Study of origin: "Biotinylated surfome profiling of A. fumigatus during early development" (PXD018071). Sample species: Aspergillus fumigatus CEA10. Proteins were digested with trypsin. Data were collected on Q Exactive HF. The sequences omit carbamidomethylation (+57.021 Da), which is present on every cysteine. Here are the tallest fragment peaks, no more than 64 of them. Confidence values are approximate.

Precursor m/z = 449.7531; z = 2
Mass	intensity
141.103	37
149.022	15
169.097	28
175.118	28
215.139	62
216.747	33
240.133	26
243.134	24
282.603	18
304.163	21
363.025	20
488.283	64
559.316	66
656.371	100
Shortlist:
#1 LEPAAIER (0.99)
Chemical formula: C39H67N11O13
Error: -0.4 ppm
Bonds covered: 5 of 7
Neutral mass: 897.492 Da
Order taken from the database: L1-E2, A5-I6
Peak labels: [(141.103, "internal PA-28"), (169.097, "internal PA"), (175.118, "y1"), (215.139, "a2"), (240.133, "internal PAA"), (243.134, "b2"), (304.163, "y2"), (488.283, "y4"), (559.316, "y5"), (656.371, "y6")]